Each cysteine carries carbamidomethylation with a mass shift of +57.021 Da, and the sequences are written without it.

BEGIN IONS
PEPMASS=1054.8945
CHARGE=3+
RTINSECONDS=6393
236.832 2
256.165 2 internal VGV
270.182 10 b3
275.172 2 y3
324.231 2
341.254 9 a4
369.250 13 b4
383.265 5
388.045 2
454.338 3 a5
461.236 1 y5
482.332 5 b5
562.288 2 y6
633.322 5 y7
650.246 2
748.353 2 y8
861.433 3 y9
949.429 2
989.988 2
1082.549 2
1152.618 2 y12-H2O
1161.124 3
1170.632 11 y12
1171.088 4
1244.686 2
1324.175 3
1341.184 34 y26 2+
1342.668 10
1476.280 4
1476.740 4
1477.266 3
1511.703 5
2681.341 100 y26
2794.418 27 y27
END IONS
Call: LVGVIPEDQSVLRASNQGEPVILDATADAGK, high
Modifications: none; Formula: C136H228N38O48; Theoretical neutral mass: 3161.6568 Da; Precursor mass error: +1.5 ppm; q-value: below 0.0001; Neutral mass: 3161.662 Da

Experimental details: Taxon: Salmonella enterica subsp. enterica serovar Typhimurium str. 14028S. Experimental condition: strain: 14028s (NCTC 12023); genotype: wild type; material: whole cell lysate; treatment: growth temperature 20 °C; medium: LB medium. The protein sample was treated with trypsin for digestion. Which instrument? Q Exactive.